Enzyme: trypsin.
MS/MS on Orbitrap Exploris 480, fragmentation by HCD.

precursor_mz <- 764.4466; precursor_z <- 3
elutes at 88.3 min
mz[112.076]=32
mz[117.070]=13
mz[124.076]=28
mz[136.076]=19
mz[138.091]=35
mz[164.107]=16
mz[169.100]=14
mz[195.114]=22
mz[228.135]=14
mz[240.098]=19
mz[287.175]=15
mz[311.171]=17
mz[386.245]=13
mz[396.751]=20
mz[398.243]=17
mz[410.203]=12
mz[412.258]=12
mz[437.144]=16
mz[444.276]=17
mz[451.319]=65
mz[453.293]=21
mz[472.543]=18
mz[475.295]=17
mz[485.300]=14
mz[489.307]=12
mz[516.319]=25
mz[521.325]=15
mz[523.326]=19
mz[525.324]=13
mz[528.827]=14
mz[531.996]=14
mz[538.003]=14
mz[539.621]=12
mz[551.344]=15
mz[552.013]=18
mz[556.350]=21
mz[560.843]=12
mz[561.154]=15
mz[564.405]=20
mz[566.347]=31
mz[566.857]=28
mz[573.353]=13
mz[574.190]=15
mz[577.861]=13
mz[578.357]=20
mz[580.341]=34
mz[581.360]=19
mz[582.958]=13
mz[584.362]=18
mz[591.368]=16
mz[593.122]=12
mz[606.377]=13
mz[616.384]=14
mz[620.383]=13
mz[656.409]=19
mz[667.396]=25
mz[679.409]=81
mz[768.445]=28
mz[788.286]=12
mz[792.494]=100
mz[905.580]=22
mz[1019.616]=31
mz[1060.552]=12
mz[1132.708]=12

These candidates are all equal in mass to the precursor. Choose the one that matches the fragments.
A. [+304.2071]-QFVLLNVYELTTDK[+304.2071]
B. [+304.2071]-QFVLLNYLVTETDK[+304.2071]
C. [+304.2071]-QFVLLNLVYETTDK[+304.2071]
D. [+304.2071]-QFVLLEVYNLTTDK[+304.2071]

Best fit: C
Matched b and y fragment ions: 9 for A, 8 for B, 11 for C and 8 for D.

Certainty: near certain, 99%
Fragment assignments: 451.32 = y1 +K[+304.2071], 566.35 = y2 +D, 667.40 = y3 +T, 768.45 = y4 +T, 1060.55 = y6 +YE, 580.34 = b2 +[+304.2071]-QF, 679.41 = b3 +V, 792.49 = b4 +L, 905.58 = b5 +L, 1019.62 = b6 +N, 1132.71 = b7 +L, 136.08 = Imm-Y